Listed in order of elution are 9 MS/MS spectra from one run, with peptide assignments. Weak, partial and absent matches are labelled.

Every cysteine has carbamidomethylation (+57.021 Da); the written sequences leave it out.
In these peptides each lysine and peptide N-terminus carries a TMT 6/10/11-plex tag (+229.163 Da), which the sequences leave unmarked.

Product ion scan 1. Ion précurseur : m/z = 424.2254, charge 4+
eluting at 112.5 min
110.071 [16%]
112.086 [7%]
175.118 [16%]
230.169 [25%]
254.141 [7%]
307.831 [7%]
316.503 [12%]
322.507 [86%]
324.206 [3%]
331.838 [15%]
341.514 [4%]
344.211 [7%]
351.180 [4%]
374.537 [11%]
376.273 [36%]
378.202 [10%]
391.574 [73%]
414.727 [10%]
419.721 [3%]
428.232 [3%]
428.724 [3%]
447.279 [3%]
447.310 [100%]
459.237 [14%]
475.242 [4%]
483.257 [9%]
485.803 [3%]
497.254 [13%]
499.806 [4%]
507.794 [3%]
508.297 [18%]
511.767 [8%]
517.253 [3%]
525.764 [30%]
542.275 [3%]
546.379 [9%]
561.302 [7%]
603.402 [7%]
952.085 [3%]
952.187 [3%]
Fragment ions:
| m/z | ion |
|---|---|
| 110.071 | Imm-H |
| 112.086 | Imm-R-NH3 |
| 230.169 | intact tag |
| 344.211 | b2 |
| 376.273 | y1 |
| 378.202 | b6-H3PO4²⁺ |
| 419.721 | parent-H2O⁴⁺ |
| 428.724 | b7-H3PO4²⁺ |
| 447.310 | y2 |
| 459.237 | b3 |
| 497.254 | b8-H3PO4²⁺ |
| 525.764 | b9-H3PO4²⁺ |
| 542.275 | b4-H3PO4 |
| 546.379 | y3 |
| 603.402 | y4 |
Best match: GGDT(ph)GRTHGVAK, 90% or GGDTGRT(ph)HGVAK, 10%
The doubt is over which residue is modified.
Molecular formula: C62[13C]8H119N20[15N]2O24P
Calculated monoisotopic mass: 1692.8714 Da
Bonds covered: 6 of 11
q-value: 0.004
Precursor neutral mass: 1692.872 Da

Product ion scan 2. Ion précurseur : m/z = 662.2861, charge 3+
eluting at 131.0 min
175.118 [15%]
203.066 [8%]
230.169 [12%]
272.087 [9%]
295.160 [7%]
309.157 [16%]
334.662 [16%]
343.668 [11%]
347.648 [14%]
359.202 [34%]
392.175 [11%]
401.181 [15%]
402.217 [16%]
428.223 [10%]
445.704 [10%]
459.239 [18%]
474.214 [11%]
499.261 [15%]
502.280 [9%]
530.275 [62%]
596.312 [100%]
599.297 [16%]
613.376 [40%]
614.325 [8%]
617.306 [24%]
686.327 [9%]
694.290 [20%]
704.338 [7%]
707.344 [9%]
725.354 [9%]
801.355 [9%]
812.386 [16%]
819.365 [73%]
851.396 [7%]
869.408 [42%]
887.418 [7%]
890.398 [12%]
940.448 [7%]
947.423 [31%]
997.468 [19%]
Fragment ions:
| m/z | ion |
|---|---|
| 175.118 | y1 |
| 203.066 | internal SD |
| 230.169 | intact tag |
| 347.648 | y6²⁺ |
| 359.202 | y3 |
| 402.217 | b2 |
| 428.223 | y4-H3PO4 |
| 459.239 | b3 |
| 499.261 | y5-H3PO4 |
| 502.280 | a4 |
| 530.275 | b4 |
| 596.312 | y6-H3PO4 |
| 599.297 | b5-H2O |
| 617.306 | b5 |
| 686.327 | b6-H2O |
| 694.290 | y6 |
| 704.338 | b6 |
| 725.354 | y7-H3PO4 |
| 801.355 | b7-H2O |
| 812.386 | y8-H3PO4 |
| 819.365 | b7 |
| 869.408 | y9-H3PO4 |
| 890.398 | b8 |
| 940.448 | y10-H3PO4 |
| 947.423 | b9 |
| 997.468 | y11-H3PO4 |
Best match: GDGASSDAGAGSEPAS(ph)PSR, 98%
Molecular formula: C72[13C]4H123N23[15N]O36P
Calculated monoisotopic mass: 1983.8374 Da
Bonds covered: 11 of 18
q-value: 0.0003
Precursor neutral mass: 1983.836 Da

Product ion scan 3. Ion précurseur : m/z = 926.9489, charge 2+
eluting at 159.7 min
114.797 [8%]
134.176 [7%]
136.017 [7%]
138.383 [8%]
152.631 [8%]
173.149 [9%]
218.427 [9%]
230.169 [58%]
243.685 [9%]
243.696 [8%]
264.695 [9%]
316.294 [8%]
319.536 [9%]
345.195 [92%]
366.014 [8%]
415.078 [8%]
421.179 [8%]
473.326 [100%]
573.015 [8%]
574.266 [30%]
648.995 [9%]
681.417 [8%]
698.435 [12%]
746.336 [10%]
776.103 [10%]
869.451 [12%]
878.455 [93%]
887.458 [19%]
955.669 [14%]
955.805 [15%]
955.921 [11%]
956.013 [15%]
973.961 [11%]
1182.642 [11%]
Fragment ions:
| m/z | ion |
|---|---|
| 230.169 | intact tag |
| 345.195 | b1 |
| 473.326 | y2 |
| 574.266 | b4 |
| 681.417 | y4-NH3 |
| 698.435 | y4 |
| 746.336 | y13-NH3²⁺ |
Best match: DGGDGNT(ph)ASAPQPK, 50% or DGGDGNTAS(ph)APQPK, 40%
The doubt is over which residue is modified.
Precursor neutral mass: 1851.883 Da

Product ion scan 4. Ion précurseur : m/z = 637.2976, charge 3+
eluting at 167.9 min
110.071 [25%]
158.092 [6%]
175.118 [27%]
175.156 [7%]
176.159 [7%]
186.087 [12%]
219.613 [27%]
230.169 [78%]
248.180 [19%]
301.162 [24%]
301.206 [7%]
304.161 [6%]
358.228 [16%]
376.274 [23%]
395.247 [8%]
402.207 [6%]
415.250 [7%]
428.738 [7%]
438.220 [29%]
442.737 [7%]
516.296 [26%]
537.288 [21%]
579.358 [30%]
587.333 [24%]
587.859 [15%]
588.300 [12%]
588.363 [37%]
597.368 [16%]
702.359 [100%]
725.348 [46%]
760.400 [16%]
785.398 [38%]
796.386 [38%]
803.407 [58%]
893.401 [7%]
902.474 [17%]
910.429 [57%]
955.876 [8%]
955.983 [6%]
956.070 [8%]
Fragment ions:
| m/z | ion |
|---|---|
| 110.071 | Imm-H |
| 158.092 | y1-NH3 |
| 175.118 | y1 |
| 186.087 | internal NA |
| 219.613 | y4-H3PO4²⁺ |
| 230.169 | intact tag |
| 301.162 | y3-H3PO4 |
| 358.228 | b1 |
| 415.250 | b2 |
| 438.220 | y4-H3PO4 |
| 516.296 | b3 |
| 537.288 | y5-H3PO4 |
| 587.333 | b4 |
| 702.359 | b5 |
| 725.348 | y7-H3PO4 |
| 785.398 | b6-H2O |
| 796.386 | y8-H3PO4 |
| 803.407 | b6 |
| 902.474 | b7 |
| 910.429 | y9-H3PO4 |
Best match: QGTADTVNAGMVHGS(ph)R, 99%
Molecular formula: C71[13C]4H126N24[15N]O29PS
Calculated monoisotopic mass: 1908.8716 Da
Bonds covered: 8 of 15
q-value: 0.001
Precursor neutral mass: 1908.871 Da

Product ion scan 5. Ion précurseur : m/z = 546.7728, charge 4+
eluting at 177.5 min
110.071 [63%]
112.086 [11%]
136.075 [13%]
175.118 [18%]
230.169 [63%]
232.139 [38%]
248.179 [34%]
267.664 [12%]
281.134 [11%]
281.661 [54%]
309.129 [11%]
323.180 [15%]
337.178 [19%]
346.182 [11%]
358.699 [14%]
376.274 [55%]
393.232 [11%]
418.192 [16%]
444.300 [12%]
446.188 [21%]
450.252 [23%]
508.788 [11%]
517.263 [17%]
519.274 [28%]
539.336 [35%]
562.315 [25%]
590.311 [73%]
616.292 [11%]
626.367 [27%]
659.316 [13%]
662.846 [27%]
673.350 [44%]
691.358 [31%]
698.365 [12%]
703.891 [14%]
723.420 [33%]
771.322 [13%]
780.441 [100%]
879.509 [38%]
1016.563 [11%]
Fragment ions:
| m/z | ion |
|---|---|
| 110.071 | Imm-H |
| 136.075 | Imm-Y |
| 230.169 | intact tag |
| 309.129 | internal GGGH |
| 376.274 | y1 |
| 393.232 | b1 |
| 450.252 | b2 |
| 508.788 | y7²⁺ |
| 519.274 | b3-H3PO4 |
| 539.336 | y2 |
| 590.311 | b4-H3PO4 |
| 626.367 | y3 |
| 662.846 | y11²⁺ |
| 691.358 | b5-H3PO4 |
| 698.365 | y12²⁺ |
| 723.420 | y4 |
| 771.322 | b5-H2O |
| 780.441 | y5 |
| 879.509 | y6 |
| 1016.563 | y7 |
Best match: YGS(ph)ATAGGGHHVGPSYK, 99%
Molecular formula: C88[13C]8H145N24[15N]2O30P
Calculated monoisotopic mass: 2183.0567 Da
Bonds covered: 11 of 16
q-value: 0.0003
Precursor neutral mass: 2183.062 Da

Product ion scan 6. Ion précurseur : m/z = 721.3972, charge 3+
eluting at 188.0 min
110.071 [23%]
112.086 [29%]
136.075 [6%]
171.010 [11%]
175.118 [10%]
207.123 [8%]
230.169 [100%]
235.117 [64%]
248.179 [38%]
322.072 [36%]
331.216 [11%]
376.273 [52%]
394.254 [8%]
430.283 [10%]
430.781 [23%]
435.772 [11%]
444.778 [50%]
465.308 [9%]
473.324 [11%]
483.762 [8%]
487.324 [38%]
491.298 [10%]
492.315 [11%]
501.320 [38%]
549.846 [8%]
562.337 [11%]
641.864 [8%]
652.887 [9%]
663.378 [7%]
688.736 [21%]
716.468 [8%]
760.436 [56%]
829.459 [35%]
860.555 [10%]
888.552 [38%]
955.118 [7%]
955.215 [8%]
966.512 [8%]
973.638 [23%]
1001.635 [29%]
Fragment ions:
| m/z | ion |
|---|---|
| 110.071 | Imm-H |
| 207.123 | internal PH-CO |
| 230.169 | intact tag |
| 235.117 | internal PH |
| 376.273 | y1 |
| 394.254 | b3²⁺ |
| 435.772 | b4-H2O²⁺ |
| 444.778 | b4²⁺ |
| 483.762 | y7-H3PO4²⁺ |
| 491.298 | y2 |
| 492.315 | b5-H2O²⁺ |
| 501.320 | b5²⁺ |
| 549.846 | b6²⁺ |
| 562.337 | y3 |
| 652.887 | b8-H3PO4²⁺ |
| 663.378 | y4 |
| 688.736 | parent-H3PO4³⁺ |
| 716.468 | b2 |
| 760.436 | y5 |
| 829.459 | y6-H3PO4 |
| 860.555 | a4 |
| 888.552 | b4 |
| 966.512 | y7-H3PO4 |
| 973.638 | a5 |
| 1001.635 | b5 |
Best match: KEATLPHS(ph)PTADK, 99%
Molecular formula: C84[13C]12H160N20[15N]3O30P
Calculated monoisotopic mass: 2161.1753 Da
Bonds covered: 10 of 12
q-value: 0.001
Precursor neutral mass: 2161.170 Da

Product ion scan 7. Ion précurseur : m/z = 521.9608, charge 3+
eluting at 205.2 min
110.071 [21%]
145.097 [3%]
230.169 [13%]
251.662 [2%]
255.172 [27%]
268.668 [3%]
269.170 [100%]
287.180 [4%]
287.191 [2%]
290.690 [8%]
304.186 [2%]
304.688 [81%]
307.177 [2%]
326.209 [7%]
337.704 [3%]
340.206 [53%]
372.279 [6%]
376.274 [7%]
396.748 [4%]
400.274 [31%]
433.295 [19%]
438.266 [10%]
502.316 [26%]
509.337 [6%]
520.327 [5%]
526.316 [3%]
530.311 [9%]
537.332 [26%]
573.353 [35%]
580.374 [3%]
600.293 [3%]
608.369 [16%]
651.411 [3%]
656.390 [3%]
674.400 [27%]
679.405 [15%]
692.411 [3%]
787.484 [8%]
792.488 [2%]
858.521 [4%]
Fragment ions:
| m/z | ion |
|---|---|
| 110.071 | Imm-H |
| 230.169 | intact tag |
| 251.662 | y3-H3PO4²⁺ |
| 269.170 | b3²⁺ |
| 287.180 | y4-H3PO4²⁺ |
| 287.191 | b1 |
| 304.688 | b4²⁺ |
| 337.704 | y5-H3PO4²⁺ |
| 340.206 | b5²⁺ |
| 372.279 | a2 |
| 376.274 | y1 |
| 396.748 | b6²⁺ |
| 400.274 | b2 |
| 433.295 | y2 |
| 438.266 | b7-H2O²⁺ |
| 502.316 | y3-H3PO4 |
| 509.337 | a3 |
| 537.332 | b3 |
| 573.353 | y4-H3PO4 |
| 580.374 | a4 |
| 600.293 | y3 |
| 608.369 | b4 |
| 651.411 | a5 |
| 674.400 | y5-H3PO4 |
| 679.405 | b5 |
| 787.484 | y6-H3PO4 |
| 792.488 | b6 |
| 858.521 | y7-H3PO4 |
Best match: GLHAALTAS(ph)GK, 95%
Molecular formula: C60[13C]8H117N16[15N]2O21P
Calculated monoisotopic mass: 1562.8587 Da
Bonds covered: 9 of 10
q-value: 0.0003
Precursor neutral mass: 1562.861 Da

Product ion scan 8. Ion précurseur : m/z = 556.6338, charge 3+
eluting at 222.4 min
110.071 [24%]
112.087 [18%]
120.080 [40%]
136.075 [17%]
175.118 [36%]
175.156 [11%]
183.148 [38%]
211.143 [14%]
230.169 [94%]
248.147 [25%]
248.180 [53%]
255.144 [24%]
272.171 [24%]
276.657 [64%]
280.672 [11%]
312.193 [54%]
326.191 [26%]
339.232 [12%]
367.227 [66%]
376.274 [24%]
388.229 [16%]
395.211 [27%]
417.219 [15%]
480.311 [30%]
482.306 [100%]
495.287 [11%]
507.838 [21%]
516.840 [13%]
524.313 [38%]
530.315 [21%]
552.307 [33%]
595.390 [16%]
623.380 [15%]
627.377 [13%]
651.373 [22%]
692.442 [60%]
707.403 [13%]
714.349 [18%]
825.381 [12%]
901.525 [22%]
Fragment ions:
| m/z | ion |
|---|---|
| 110.071 | Imm-H |
| 112.087 | Imm-R-NH3 |
| 175.118 | y1 |
| 183.148 | internal PL-CO |
| 211.143 | internal PL |
| 230.169 | intact tag |
| 248.147 | b2²⁺ |
| 255.144 | y2-NH3 |
| 272.171 | y2 |
| 276.657 | b3²⁺ |
| 326.191 | b4²⁺ |
| 339.232 | a1 |
| 367.227 | b1 |
| 482.306 | y4 |
| 495.287 | b2 |
| 524.313 | a3 |
| 552.307 | b3 |
| 595.390 | y5 |
| 623.380 | a4 |
| 651.373 | b4 |
| 692.442 | y6 |
Best match: HQGVSS(ph)APLPLPR, 70% or HQGVS(ph)SAPLPLPR, 30%
The doubt is over which residue is modified.
Precursor neutral mass: 1666.880 Da

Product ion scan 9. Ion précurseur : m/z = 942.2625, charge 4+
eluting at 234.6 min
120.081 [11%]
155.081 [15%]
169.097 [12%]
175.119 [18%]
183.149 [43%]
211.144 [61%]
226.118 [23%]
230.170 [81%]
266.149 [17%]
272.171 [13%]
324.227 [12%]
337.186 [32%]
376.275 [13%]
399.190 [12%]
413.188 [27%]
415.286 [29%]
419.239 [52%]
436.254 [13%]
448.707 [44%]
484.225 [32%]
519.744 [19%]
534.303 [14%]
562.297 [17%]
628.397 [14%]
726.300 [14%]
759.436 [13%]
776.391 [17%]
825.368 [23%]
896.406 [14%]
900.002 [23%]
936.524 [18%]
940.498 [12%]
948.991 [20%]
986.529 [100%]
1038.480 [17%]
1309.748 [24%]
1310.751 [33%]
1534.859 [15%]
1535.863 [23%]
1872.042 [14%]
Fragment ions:
| m/z | ion |
|---|---|
| 120.081 | Imm-F |
| 175.119 | y1 |
| 226.118 | internal APG |
| 230.170 | intact tag |
| 266.149 | internal PPA |
| 272.171 | y2 |
| 324.227 | internal PLI |
| 337.186 | internal PPAA |
| 419.239 | y3 |
| 436.254 | internal PGAPL |
| 628.397 | internal NVGK |
| 726.300 | b5 |
| 776.391 | y6 |
| 825.368 | b6 |
| 896.406 | b7 |
| 940.498 | b9-H3PO4 |
| 986.529 | y8 |
| 1038.480 | b9 |
| 1309.748 | y11 |
| 1310.751 | y11+i |
| 1534.859 | y14 |
| 1535.863 | y14+i |
Best match: ST(ph)NGGVAAAVMNVGKPPAAPGAPLIPILEDFPR, 55% or S(ph)TNGGVAAAVMNVGKPPAAPGAPLIPILEDFPR, 35%
The doubt is over which residue is modified.
Precursor neutral mass: 3765.021 Da

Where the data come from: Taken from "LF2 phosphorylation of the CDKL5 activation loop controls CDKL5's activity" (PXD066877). The sample originates from Chlamydomonas reinhardtii. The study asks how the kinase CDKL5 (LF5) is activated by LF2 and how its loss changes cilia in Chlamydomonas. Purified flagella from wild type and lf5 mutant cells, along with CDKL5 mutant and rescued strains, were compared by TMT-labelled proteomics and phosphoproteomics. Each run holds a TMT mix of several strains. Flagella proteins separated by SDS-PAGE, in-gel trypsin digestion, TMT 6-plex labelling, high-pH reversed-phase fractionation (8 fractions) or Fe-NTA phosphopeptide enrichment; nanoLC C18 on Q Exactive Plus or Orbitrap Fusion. Recorded for this sample: method: TMT 6-plex, Q Exactive Plus. Proteins were digested with trypsin. Fragmentation type: HCD.